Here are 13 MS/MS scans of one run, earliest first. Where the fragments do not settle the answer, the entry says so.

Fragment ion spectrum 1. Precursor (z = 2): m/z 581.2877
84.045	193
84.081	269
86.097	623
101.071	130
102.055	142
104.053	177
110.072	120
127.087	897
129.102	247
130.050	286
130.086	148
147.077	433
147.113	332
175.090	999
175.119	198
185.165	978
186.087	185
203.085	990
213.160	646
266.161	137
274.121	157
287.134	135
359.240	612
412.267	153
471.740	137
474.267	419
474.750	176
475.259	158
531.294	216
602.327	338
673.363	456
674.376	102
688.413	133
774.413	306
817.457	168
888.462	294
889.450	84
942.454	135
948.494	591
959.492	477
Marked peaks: 175.12: y(1) +R | 359.24: y(3) +AL | 474.27: y(4) +N(deam) | 602.33: y(5) +Q | 673.36: y(6) +A | 774.41: y(7) +T | 888.46: y(8) +N | 959.49: y(9) +A | 203.09: b(2) +AM | 274.12: b(3) +A | 471.74: y(9)-NH3++ | 175.09: a(2) | 186.09: internal AN | 287.13: internal ANT | 84.05: Q-NH3 immonium | 86.10: L/I immonium | 101.07: Q immonium | 104.05: M immonium
Candidates, best first: {"AMANTAQN(deam)ALR": "98%"}
Measured neutral mass: 1160.561 Da

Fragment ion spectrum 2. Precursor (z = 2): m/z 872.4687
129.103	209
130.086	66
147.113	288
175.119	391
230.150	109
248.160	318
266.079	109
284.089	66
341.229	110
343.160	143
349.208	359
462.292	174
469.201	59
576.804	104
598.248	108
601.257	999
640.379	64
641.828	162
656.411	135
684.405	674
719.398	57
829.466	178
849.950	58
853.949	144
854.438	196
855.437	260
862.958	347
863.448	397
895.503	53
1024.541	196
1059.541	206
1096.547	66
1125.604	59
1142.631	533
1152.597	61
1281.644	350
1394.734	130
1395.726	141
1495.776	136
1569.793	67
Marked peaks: 147.11: y(1) +K | 248.16: y(2) +T | 349.21: y(3) +T | 462.29: y(4) +L | 719.40: y(6) +QE | 1059.54: y(9) +PNE | 341.23: b(3) +ALR | 684.41: b(6) +ETL | 895.50: b(8) +PN | 1024.54: b(9) +E | 1152.60: b(10) +Q | 576.80: b(10)++ | 1281.64: b(11) +E | 1394.73: b(12) +L | 1495.78: b(13) +T | 129.10: y(1)-H2O | 130.09: y(1)-NH3 | 230.15: y(2)-H2O | 656.41: a(6) | 862.96: p-H2O++ | 863.45: p-NH3++ | 469.20: internal PNEQ | 598.25: internal PNEQE | 1395.73: b(12) iso1
Candidates, best first: {"ALRETLPNEQELTTK with an M+1 precursor": "99%"}
Protein match: Proteasome subunit alpha type (NEMVEDRAFT_v1g10968, A7SI51) | Position in protein: 193-207 | Measured neutral mass: 1742.923 Da (M+1 peak)

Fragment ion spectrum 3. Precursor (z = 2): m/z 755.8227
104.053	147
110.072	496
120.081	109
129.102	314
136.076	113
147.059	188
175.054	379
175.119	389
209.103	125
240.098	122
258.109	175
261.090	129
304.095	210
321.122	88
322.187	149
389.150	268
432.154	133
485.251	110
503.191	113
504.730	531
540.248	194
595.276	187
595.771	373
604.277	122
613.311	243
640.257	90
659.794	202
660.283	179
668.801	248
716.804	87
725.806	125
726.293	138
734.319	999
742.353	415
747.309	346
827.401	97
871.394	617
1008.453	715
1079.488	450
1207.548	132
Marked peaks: 175.12: y(1) +R | 322.19: y(2) +F | 485.25: y(3) +Y | 613.31: y(4) +Q | 742.35: y(5) +E | 871.39: y(6) +E | 1008.45: y(7) +H | 504.73: y(7)++ | 1079.49: y(8) +A | 540.25: y(8)++ | 1207.55: y(9) +Q | 604.28: y(9)++ | 668.80: y(10)++ +E | 175.05: b(1) +(carb)-M | 304.10: b(2) +E | 432.15: b(3) +Q | 503.19: b(4) +A | 595.28: y(9)-H2O++ | 595.77: y(9)-NH3++ | 659.79: y(10)-H2O++ | 660.28: y(10)-NH3++ | 147.06: a(1) | 747.31: p-NH3++ | 209.10: internal AH | 240.10: internal EQ-H2O | 258.11: internal EQ | 104.05: M immonium | 110.07: H immonium | 120.08: F immonium | 136.08: Y immonium
Candidates, best first: {"(carb)-MEQAHEEQYFR": "90%"}
Protein match: ATP synthase F1 subunit epsilon (NEMVEDRAFT_v1g247074, A7SS84) | Position in protein: 58-68 | Measured neutral mass: 1509.631 Da

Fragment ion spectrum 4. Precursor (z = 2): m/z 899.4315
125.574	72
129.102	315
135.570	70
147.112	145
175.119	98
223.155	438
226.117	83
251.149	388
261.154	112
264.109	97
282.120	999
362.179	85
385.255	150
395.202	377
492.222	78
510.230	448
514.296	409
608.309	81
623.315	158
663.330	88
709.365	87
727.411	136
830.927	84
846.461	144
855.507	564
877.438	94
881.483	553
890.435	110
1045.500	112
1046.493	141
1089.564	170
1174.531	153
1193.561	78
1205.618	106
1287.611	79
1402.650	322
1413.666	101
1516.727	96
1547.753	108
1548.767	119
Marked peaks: 147.11: y(1) +K | 514.30: y(5) | 1045.50: y(10) | 1174.53: y(11) +E | 1287.61: y(12) +I | 1402.65: y(13) +D | 282.12: b(3) +SGH | 395.20: b(4) +I | 510.23: b(5) +D | 623.32: b(6) +I | 129.10: y(1)-H2O | 264.11: b(3)-H2O | 492.22: b(5)-H2O | 223.16: internal HI-CO | 251.15: internal HI
Candidates, best first: {"SGHIDIEGPDFDGPNVK with an M+1 precursor": "90%"}
Protein match: Neuroblast differentiation-associated protein AHNAK-like (NEMVEDRAFT_v1g192832, A7SRT1) | Measured neutral mass: 1796.848 Da (M+1 peak)

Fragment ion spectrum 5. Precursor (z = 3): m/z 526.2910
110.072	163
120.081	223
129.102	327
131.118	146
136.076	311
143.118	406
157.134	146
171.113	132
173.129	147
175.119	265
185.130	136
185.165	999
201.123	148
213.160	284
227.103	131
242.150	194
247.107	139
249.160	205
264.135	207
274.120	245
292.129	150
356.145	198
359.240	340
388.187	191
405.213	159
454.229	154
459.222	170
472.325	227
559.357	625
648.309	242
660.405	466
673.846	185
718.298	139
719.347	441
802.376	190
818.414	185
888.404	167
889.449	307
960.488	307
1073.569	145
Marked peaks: 175.12: y(1) +R | 359.24: y(3) +AL | 472.33: y(4) +I | 559.36: y(5) +S | 660.41: y(6) +T | 274.12: b(2) +LC(cam) | 802.38: b(7)
Candidates, best first: {"LC(cam)KVEGDITSIALR with an M+2 precursor": "99%"}
Protein match: Cilia- and flagella-associated protein 52 (NEMVEDRAFT_v1g84810, A7RKM0) | Position in protein: 289-302 | Measured neutral mass: 1575.851 Da (M+2 peak)

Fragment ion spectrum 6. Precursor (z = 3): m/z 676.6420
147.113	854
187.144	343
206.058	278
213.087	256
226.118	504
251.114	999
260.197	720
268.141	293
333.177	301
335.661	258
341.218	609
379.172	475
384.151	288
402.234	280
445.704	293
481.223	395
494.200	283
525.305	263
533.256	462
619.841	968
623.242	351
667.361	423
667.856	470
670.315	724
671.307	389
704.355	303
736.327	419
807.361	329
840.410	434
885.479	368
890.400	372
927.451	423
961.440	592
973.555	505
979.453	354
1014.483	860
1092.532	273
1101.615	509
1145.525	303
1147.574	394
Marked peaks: 147.11: y(1) +K | 333.18: y(3) +GE | 533.26: y(5) +AE | 670.32: y(6) +H | 335.66: y(6)++ | 927.45: y(9) +SGI | 1014.48: y(10) +S | 1145.53: y(11) +M | 736.33: b(6) | 268.14: b(2)-H2O | 384.15: b(3)-NH3
Candidates, best first: {"(carb)-NKDFTSFMSSGIHAEGEK": "75%"}
Measured neutral mass: 2026.904 Da

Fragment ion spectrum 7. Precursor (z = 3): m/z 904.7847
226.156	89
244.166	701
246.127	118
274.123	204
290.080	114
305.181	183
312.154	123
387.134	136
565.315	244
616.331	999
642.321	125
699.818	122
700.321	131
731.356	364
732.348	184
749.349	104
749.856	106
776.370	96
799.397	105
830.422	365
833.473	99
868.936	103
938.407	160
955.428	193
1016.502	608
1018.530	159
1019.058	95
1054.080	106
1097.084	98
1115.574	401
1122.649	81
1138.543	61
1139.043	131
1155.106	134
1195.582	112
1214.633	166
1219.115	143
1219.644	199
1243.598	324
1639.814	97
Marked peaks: 305.18: y(3) +GTK | 616.33: y(6) +PVD | 731.36: y(7) +D | 830.42: y(8) +V | 1016.50: y(9) +W | 1115.57: y(10) +V | 1214.63: y(11) +V | 387.13: b(3) +C(cam)PE | 955.43: b(8) | 699.82: b(12)++ | 749.35: b(13)++ +V | 1097.08: y(20)-H2O++ | 1219.12: y(22)-NH3++ | 938.41: b(8)-NH3 | 1195.58: b(21)-NH3++ | 312.15: internal VDP | 700.32: b(12)++ iso1 | 749.86: b(13)++ iso1
Candidates, best first: {"C(cam)PENLNNIKAEDVVVWVDPVDGTK with an M+1 precursor": "90%"}
Protein match: 3'(2'),5'-bisphosphate nucleotidase 1 (NEMVEDRAFT_v1g210710, A7SDS6) | Position in protein: 105-128 | Measured neutral mass: 2711.332 Da (M+1 peak)

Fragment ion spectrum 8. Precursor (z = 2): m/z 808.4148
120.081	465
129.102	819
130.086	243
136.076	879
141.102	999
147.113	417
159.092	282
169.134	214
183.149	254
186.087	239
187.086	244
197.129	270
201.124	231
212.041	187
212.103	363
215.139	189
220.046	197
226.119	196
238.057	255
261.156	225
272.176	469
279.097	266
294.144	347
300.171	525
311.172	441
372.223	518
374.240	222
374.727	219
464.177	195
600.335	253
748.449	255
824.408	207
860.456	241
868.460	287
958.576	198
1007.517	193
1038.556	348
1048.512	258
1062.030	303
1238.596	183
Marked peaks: 147.11: y(1) +K | 868.46: y(7) | 1038.56: y(9) +AV | 279.10: b(2) +YD | 464.18: b(4) +GQ | 129.10: y(1)-H2O | 130.09: y(1)-NH3 | 120.08: F immonium | 136.08: Y immonium
Candidates, best first: {"YDGQIAVFGIEFQK with an M+1 precursor": "70%"}
Measured neutral mass: 1614.815 Da (M+1 peak)

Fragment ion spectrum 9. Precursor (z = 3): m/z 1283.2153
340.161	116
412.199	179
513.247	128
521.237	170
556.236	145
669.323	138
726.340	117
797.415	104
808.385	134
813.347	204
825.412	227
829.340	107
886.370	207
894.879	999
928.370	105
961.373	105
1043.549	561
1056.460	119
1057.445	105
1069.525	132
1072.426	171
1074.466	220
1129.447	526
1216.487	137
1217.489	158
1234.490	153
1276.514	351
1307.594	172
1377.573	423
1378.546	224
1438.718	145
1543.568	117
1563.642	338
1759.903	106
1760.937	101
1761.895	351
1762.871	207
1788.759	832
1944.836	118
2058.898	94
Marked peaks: 521.24: y(4) | 813.35: y(6) +YE | 928.37: y(7) +D | 1072.43: y(9) +GS | 1129.45: y(10) +G | 1276.51: y(11) +F | 1377.57: y(12) +T | 1563.64: y(13) +W | 1788.76: y(15) +PQ | 894.88: y(15)++ | 1944.84: y(17) +GV | 961.37: b(9) | 1074.47: b(10) +L | 1234.49: b(11) +C(cam) | 2058.90: b(19) | 886.37: y(15)-NH3++ | 1056.46: b(10)-H2O | 1057.45: b(10)-NH3 | 1216.49: b(11)-H2O | 340.16: internal PQN | 412.20: internal PQW | 513.25: internal PQWT | 556.24: internal PQNSE | 669.32: internal PQNSEI | 1217.49: b(11)-H2O iso1
Candidates, best first: {"LEDDGSETNLC(cam)PQNSEIGVPQWTFGGSDYEC(cam)DVK with an M+1 precursor": "65%", "LEDDGSETNLC(cam)PQN(deam)SEIGVPQWTFGGSDYEC(cam)DVK": "20%"}
The extra dalton could be deamidation or an isotope peak.
Protein match: Peptidase S9 prolyl oligopeptidase catalytic domain-containing protein (NEMVEDRAFT_v1g163628, A7RWV1) | Position in protein: 265-298 | Measured neutral mass: 3846.624 Da (M+1 peak)

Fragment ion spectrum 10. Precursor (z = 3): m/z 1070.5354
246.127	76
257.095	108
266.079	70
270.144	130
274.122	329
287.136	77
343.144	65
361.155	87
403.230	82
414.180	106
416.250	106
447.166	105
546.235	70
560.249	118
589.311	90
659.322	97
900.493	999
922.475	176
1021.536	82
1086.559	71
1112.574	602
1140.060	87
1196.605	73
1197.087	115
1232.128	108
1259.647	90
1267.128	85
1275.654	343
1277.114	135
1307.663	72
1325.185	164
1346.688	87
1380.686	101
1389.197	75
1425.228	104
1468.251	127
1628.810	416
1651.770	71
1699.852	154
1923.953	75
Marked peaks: 403.23: y(3) +LDR | 589.31: y(4) +W | 900.49: y(7) +PTL | 1112.57: y(9) +PD | 1259.65: y(10) +F | 1346.69: y(11) +S | 1628.81: y(14) +PAN | 1699.85: y(15) +A | 1923.95: y(17) +SH | 1140.06: y(20)++ +NQI | 1196.61: y(21)++ +L | 1232.13: y(22)++ +A | 1275.65: y(23)++ +S | 1325.19: y(24)++ +V | 1389.20: y(25)++ +Q | 1468.25: y(27)++ +SA | 274.12: b(2) +LC(cam) | 361.16: b(3) +S | 560.25: b(5) +AQ | 659.32: b(6) +V | 1267.13: y(23)-NH3++ | 1380.69: y(25)-NH3++ | 343.14: b(3)-H2O | 414.18: b(4)-H2O | 246.13: a(2) | 287.14: internal SAQ | 447.17: internal C(cam)SAQ
Candidates, best first: {"LC(cam)SAQVSALNQISHAPANSFPDPTLWLDR with an M+1 precursor": "99%"}
Protein match: Transportin-3 (NEMVEDRAFT_v1g174976, A7SW84) | Position in protein: 591-619 | Measured neutral mass: 3208.584 Da (M+1 peak)

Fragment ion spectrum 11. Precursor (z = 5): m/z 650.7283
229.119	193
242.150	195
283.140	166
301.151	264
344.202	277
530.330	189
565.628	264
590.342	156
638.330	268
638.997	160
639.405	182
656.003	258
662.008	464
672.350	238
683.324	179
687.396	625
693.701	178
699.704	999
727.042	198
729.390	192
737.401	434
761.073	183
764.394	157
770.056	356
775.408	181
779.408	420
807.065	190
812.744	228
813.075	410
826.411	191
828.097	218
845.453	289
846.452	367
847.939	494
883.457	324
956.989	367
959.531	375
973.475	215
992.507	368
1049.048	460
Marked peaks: 672.35: y(12)++ | 779.41: y(14)++ +TI | 847.94: y(15)++ +H | 565.63: y(15)+++ | 883.46: y(16)++ +A | 956.99: y(17)++ +F | 638.33: y(17)+++ | 992.51: y(18)++ +A | 662.01: y(18)+++ | 1049.05: y(19)++ +L | 699.70: y(19)+++ | 737.40: y(20)+++ +I | 761.07: y(21)+++ +A | 828.10: y(23)+++ +SN | 301.15: b(3) +NSV | 283.14: b(3)-H2O | 242.15: internal IAG
Candidates, best first: {"NSVTDSYSNAILAFAHTIAGHADRDVYIAR with an M+1 precursor": "85%"}
Protein match: Alpha-macroglobulin receptor-binding domain-containing protein (NEMVEDRAFT_v1g11150, A7SSB9) | Position in protein: 230-259 | Measured neutral mass: 3248.605 Da (M+1 peak)

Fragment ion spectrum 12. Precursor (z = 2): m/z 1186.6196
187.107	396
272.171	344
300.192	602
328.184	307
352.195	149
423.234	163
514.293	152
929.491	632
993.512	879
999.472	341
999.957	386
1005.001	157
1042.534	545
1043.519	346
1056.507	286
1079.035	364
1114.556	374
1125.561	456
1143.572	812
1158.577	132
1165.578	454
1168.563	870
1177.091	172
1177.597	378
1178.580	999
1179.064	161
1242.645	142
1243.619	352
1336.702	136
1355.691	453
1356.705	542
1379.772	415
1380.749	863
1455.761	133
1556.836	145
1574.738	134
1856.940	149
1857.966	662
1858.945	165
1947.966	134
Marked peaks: 272.17: y(2) +PR | 1043.52: y(10) | 1114.56: y(11) +A | 1243.62: y(12) +Q(deam) | 1356.71: y(13) +L | 1455.76: y(14) +V | 1556.84: y(15) +T | 929.49: y(18)++ +PGF | 187.11: b(2) +SV | 300.19: b(3) +L | 514.29: b(5) +VD | 1857.97: b(19) | 1177.60: p-NH3++
Candidates, best first: {"SVLVDPGFTVLQ(deam)AC(cam)AAAGVEIPR with an M+1 precursor": "90%"}
Protein match: NADH-ubiquinone oxidoreductase 75 kDa subunit, mitochondrial (NEMVEDRAFT_v1g226219, A7RI03) | Position in protein: 44-66 | Measured neutral mass: 2371.225 Da (M+1 peak)

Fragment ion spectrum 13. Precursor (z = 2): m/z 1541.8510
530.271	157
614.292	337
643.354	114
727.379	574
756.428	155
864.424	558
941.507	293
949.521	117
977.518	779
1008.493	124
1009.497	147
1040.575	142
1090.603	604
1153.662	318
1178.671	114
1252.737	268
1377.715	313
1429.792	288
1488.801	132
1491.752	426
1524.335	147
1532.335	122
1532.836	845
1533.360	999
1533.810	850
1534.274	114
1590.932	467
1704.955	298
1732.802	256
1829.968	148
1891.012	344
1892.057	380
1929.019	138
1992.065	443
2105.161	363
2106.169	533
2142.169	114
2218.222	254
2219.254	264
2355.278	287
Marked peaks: 530.27: y(5) | 643.35: y(6) +I | 756.43: y(7) +I | 941.51: y(9) +NA | 1040.58: y(10) +V | 1153.66: y(11) +L | 1252.74: y(12) +V | 1590.93: y(15) +PLQ | 1704.96: y(16) +N | 1891.01: y(18) +GE | 1992.07: y(19) +T | 2105.16: y(20) +L | 2218.22: y(21) +L | 2355.28: y(22) +H | 614.29: b(5) | 727.38: b(6) +I | 864.42: b(7) +H | 977.52: b(8) +L | 1090.60: b(9) +L | 1377.72: b(12) +TGE | 1491.75: b(13) +N | 1829.97: b(16) +PLQ | 1929.02: b(17) +V | 949.52: a(8) | 1532.34: p-H2O++ | 1532.84: p-NH3++ | 2106.17: y(20) iso1
Candidates, best first: {"HSFEIIHLLTGENPLQVLVNAIINSGPR with an M+1 precursor": "99%"}
Protein match: Small ribosomal subunit protein uS7 domain-containing protein (NEMVEDRAFT_v1g160743, A7RMZ3) | Position in protein: 100-127 | Measured neutral mass: 3081.687 Da (M+1 peak)

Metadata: Derived from Nematostella vectensis. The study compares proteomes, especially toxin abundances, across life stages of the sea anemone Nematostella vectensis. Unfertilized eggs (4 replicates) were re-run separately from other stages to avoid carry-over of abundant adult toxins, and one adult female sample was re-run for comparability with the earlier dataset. Protease used: trypsin. Fragment spectra were generated by HCD and measured on Q Exactive.